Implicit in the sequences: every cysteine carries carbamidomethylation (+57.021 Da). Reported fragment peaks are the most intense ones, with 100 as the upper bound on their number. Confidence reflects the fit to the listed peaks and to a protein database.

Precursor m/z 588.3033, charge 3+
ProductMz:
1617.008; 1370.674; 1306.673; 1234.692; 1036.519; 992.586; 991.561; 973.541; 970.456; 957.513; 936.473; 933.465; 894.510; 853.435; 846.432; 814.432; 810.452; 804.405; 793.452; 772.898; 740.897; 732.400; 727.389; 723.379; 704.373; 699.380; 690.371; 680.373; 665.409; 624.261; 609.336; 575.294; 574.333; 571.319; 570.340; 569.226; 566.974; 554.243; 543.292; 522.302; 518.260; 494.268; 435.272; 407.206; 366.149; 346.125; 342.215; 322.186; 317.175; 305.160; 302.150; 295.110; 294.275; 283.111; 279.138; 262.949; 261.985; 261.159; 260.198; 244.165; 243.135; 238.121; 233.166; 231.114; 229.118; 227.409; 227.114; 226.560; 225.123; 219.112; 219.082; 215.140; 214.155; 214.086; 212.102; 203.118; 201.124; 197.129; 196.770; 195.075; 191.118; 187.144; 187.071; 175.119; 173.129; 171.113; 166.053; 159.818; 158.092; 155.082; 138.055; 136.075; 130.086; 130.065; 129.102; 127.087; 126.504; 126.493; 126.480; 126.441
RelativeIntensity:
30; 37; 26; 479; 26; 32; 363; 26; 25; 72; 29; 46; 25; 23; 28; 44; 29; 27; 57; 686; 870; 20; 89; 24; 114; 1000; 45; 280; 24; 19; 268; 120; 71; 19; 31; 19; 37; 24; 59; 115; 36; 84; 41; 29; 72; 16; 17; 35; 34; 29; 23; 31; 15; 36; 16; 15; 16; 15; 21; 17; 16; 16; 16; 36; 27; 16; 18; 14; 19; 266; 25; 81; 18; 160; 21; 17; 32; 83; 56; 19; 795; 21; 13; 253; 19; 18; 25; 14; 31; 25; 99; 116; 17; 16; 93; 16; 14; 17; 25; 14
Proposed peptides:
1) AFM[Oxidation]YSRPTLASSLFR (almost certain, 99%)
Formula: C80H123N21O22S; Theoretical neutral mass: 1761.8872 Da; Share of listed intensity explained: 75%; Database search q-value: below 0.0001; Taxon: Sordaria macrospora; Neutral mass: 1761.888 Da; Stretches of unproven order: none
Interpreted peaks:
m/z 175.119: y1 +R
m/z 322.186: y2 +F
m/z 435.272: y3 +L
m/z 522.302: y4 +S
m/z 609.336: y5 +S
m/z 680.373: y6 +A
m/z 793.452: y7 +L
m/z 894.510: y8 +T
m/z 991.561: y9 +P
m/z 574.333: y10^2 +R
m/z 1234.692: y11 +S
m/z 699.380: y12^2 +Y
m/z 772.898: y13^2 +M[Oxidation]
m/z 846.432: y14^2 +F
m/z 219.112: b2 +AF
m/z 366.149: b3 +M[Oxidation]
m/z 158.092: y1-NH3
m/z 305.160: y2-NH3
m/z 973.541: y9-H2O
m/z 690.371: y12-H2O^2
m/z 740.897: y13-CH4SO^2
m/z 814.432: y14-CH4SO^2
m/z 302.150: b3-CH4SO
m/z 191.118: a2
m/z 566.974: prec-CH4SO^3
m/z 173.129: int(SL-CO)
m/z 187.144: int(TL-CO)
m/z 197.129: int(TL-H2O)
m/z 201.124: int(SL)
m/z 215.140: int(TL)
m/z 233.166: int(LF-CO)
m/z 261.159: int(LF)
m/z 295.110: int(FM[Oxidation])
m/z 407.206: int(YSR)
m/z 554.243: int(M[Oxidation]YSR)
m/z 136.075: imm. Y

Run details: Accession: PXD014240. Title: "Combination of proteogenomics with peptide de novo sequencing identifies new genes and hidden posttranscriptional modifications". Taxonomy: Sordaria macrospora. The protein sample was treated with trypsin for digestion.